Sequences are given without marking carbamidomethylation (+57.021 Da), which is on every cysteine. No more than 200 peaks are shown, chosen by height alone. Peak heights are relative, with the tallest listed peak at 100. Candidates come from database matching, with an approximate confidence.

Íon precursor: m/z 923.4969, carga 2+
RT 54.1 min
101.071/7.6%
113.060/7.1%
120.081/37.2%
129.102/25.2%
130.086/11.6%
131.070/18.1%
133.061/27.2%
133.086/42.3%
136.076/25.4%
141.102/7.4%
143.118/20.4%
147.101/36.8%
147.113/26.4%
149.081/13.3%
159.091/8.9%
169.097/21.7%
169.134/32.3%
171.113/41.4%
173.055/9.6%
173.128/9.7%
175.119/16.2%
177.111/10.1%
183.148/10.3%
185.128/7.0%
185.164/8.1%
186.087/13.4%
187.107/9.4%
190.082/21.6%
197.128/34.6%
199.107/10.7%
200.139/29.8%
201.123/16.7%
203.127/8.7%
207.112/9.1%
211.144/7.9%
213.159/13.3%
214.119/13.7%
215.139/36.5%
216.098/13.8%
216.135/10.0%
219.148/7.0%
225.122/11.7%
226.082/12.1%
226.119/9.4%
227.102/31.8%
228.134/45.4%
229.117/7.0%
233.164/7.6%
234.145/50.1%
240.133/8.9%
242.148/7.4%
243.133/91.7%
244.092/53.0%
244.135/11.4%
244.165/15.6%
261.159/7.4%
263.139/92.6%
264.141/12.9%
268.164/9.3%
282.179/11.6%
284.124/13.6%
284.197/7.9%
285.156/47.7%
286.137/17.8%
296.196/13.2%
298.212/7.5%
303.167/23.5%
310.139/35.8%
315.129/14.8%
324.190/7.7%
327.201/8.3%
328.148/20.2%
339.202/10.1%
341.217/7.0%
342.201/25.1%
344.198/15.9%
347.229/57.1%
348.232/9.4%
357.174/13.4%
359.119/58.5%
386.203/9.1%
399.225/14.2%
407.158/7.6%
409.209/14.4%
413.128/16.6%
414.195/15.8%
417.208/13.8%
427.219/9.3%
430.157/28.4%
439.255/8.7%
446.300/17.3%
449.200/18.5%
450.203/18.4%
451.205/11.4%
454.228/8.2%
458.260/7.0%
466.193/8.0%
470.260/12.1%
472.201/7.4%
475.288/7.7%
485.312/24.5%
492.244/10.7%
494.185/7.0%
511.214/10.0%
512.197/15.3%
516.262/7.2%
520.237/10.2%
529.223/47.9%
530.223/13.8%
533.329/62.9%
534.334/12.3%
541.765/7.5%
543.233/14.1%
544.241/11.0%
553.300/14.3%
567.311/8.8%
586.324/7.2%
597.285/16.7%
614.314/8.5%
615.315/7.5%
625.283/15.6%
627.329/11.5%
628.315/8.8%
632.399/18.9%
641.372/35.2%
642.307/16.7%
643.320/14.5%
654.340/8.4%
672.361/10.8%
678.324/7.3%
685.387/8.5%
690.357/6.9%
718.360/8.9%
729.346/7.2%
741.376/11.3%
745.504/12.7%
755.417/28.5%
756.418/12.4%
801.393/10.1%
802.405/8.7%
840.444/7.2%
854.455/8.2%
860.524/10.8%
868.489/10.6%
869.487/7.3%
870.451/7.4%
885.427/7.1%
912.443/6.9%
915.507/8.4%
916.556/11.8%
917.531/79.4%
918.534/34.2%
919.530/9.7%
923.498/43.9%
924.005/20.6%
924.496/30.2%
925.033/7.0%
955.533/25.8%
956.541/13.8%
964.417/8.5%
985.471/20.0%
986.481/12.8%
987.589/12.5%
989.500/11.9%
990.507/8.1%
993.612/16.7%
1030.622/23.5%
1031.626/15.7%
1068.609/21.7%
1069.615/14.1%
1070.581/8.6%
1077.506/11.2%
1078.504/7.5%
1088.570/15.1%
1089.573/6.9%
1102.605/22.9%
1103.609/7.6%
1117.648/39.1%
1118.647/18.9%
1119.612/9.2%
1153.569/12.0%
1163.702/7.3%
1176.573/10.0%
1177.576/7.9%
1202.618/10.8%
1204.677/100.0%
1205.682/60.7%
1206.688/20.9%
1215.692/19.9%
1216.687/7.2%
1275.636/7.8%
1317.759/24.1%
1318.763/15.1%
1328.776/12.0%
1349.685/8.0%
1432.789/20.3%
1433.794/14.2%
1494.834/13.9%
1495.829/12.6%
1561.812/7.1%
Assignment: VANEDISSLGDLVSVLSK - very high
PTMs: none | Chemical formula: C79H136N20O30 | Share of listed intensity explained: 35% | Backbone bonds with an ion: 14 of 17 | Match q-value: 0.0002
Annotation:
147.113: y1
234.145: y2
347.229: y3
446.300: y4
533.329: y5
632.399: y6
917.531: y9
1030.622: y10
1117.648: y11
1204.677: y12
1317.759: y13
1432.789: y14
171.113: b2
285.156: b3
414.195: b4
529.223: b5
642.307: b6
729.346: b7
129.102: y1-18
130.086: y1-17
216.135: y2-18
511.214: b5-18
512.197: b5-17
625.283: b6-17
143.118: a2
386.203: a4
614.314: a6
923.498: precursor^2
315.129: ANE internal
359.119: NED internal
399.225: LGDL internal
430.157: ANED internal
472.201: NEDI internal
348.232: y3+i
530.223: b5+i
534.334: y5+i
918.534: y9+i
919.530: y9+2i
924.005: precursor^2+i
1031.626: y10+i
1118.647: y11+i
1205.682: y12+i
1206.688: y12+2i
1318.763: y13+i
1433.794: y14+i

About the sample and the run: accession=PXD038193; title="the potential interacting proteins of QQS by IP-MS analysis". Sampled organism(s): Arabidopsis thaliana. Conditions of this sample: material: anthers; time: flower stage 12-15; genotype: QQS overexpression (35S:QQS-Flag); extract: anti-FLAG immunoprecipitation. The digestion used trypsin. The measurements used LTQ as the mass spectrometer and HCD for fragmentation.